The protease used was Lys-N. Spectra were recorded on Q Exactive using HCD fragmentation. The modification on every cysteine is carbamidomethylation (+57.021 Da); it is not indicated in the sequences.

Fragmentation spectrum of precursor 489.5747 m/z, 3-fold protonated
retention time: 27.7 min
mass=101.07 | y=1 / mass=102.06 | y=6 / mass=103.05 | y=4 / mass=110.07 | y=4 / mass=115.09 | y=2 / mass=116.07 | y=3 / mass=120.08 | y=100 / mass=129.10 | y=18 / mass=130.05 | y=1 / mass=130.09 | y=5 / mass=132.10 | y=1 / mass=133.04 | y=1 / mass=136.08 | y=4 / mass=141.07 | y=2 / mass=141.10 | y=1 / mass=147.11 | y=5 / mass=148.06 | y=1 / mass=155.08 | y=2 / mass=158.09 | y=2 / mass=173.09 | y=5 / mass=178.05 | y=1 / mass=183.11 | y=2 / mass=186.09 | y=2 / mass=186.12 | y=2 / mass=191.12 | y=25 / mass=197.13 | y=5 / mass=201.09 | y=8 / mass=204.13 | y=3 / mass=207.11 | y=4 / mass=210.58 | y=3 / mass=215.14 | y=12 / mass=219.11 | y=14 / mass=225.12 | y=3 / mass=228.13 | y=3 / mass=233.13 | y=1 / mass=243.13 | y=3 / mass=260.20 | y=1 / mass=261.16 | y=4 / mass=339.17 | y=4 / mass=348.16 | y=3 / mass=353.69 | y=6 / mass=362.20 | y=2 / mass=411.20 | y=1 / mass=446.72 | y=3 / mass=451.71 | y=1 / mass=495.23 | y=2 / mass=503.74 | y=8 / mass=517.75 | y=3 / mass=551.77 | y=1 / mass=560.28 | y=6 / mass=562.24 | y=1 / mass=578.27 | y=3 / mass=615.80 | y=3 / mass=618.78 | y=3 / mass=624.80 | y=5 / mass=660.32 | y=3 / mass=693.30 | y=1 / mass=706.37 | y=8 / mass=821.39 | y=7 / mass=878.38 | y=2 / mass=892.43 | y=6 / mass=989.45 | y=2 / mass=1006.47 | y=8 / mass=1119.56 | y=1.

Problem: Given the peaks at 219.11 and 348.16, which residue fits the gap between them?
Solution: Measured gap 129.05 versus residue mass 129.04: a match to glutamate (E).

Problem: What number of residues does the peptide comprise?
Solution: 14 residues.

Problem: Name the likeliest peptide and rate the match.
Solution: FAELNADGRMTGGK (0.99)

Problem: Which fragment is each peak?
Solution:
m/z 102.06: E immonium
m/z 120.08: F immonium
m/z 129.10: y1-H2O
m/z 130.09: y1-NH3
m/z 147.11: y1
m/z 158.09: internal NA-CO
m/z 173.09: y4-NH3++
m/z 186.09: internal NA
m/z 186.12: y2-H2O
m/z 191.12: a2
m/z 201.09: internal AE
m/z 204.13: y2
m/z 215.14: internal EL-CO
m/z 219.11: b2
m/z 225.12: internal EL-H2O
m/z 228.13: internal LN
m/z 243.13: internal EL
m/z 261.16: y3
m/z 348.16: b3
m/z 353.69: y7++
m/z 362.20: y4
m/z 411.20: y8++
m/z 446.72: y9++
m/z 495.23: y10-NH3++
m/z 503.74: y10++
m/z 551.77: y11-NH3++
m/z 560.28: y11++
m/z 615.80: y12-H2O++
m/z 624.80: y12++
m/z 660.32: y13++
m/z 706.37: y7
m/z 821.39: y8
m/z 892.43: y9
m/z 989.45: y10-NH3
m/z 1006.47: y10
m/z 1119.56: y11

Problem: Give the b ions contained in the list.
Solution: b2 and b3.

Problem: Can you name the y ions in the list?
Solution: y1, y2, y3, y4, y7, y8, y9, y10, y11, y12 and y13.

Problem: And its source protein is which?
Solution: NAC-A/B domain-containing protein (A0A1I8H889), residues 39 to 52 (shared; other genes: 2).